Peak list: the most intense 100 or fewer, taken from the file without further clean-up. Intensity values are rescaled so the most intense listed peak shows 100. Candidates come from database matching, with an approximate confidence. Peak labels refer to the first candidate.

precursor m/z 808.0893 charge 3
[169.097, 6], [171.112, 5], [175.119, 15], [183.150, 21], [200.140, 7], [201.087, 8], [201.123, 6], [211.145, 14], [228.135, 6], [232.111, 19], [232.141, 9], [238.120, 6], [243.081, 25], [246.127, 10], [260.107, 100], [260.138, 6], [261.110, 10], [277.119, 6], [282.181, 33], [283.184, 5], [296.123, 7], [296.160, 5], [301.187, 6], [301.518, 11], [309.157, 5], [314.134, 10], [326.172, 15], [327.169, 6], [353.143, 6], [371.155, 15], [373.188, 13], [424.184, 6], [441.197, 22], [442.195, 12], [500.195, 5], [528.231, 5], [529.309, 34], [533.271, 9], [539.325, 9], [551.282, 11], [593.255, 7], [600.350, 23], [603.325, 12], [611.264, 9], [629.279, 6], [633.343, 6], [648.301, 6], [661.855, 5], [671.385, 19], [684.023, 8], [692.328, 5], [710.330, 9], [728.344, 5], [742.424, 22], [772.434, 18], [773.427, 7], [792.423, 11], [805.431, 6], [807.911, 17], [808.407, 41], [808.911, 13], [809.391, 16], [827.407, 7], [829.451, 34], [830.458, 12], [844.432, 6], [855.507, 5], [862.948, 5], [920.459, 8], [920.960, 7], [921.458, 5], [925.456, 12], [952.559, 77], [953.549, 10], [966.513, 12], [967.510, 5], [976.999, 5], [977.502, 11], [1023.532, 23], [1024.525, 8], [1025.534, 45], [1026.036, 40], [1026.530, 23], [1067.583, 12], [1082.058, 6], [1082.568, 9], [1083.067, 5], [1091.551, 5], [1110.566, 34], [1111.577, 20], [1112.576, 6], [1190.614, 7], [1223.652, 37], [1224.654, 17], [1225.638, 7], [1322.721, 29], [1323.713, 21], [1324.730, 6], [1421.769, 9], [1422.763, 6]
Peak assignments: y1 +R (175.119); y2 +G (232.141); y7 (772.434); y8 +G (829.451); y9 +H (966.513); y10 +G (1023.532); y11 +S (1110.566); y12 +L (1223.652); y13 +V (1322.721); y13 2+ (661.855); y14 +V (1421.769); y16 2+ +ST (805.431); y17 2+ +D (862.948); y18 2+ +D (920.459); y19 2+ +L (976.999); y20 2+ +P (1025.534); y20 3+ (684.023); y21 2+ +L (1082.058); b2 +VC[Carbamidomethyl] (260.107); b3 +L (373.188); y5-H2O (529.309); y12-H2O 2+ (603.325); a2 (232.111); int IG (171.112); int LP-CO (183.150); int TV (201.123); int LP (211.145); int PLD (326.172); int PLDD (441.197); int PLDDS (528.231); int PLDDST (629.279); b2 isotope (261.110); y8 isotope (830.458); y18 2+ isotope (920.960); y18 2+ 2nd isotope (921.458); y9 isotope (967.510); y19 2+ isotope (977.502); y20 2+ isotope (1026.036); y20 2+ 2nd isotope (1026.530); y21 2+ isotope (1082.568); y21 2+ 2nd isotope (1083.067); y11 isotope (1111.577); y11 2nd isotope (1112.576); y12 isotope (1224.654); y13 isotope (1323.713); y14 isotope (1422.763)
Candidate sequences:
* VC[Carbamidomethyl]LPLDDSTVVLSGHGPQTTIGR - 99%
Modified residues: carbamidomethylation on C2
Elemental formula: C103H172N30O35S
Calculated monoisotopic mass: 2421.2322 Da
Intensity explained: 56%
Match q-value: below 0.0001
Protein: MBL fold metallo-hydrolase (OGH68_06195, A0ABY6I523)

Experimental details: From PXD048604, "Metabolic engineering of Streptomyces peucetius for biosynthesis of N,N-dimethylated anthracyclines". The sample was taken from Streptomyces peucetius subsp. caesius. Proteolytic enzyme: trypsin. The instrument in this experiment was Q Exactive HF; ions were fragmented by HCD.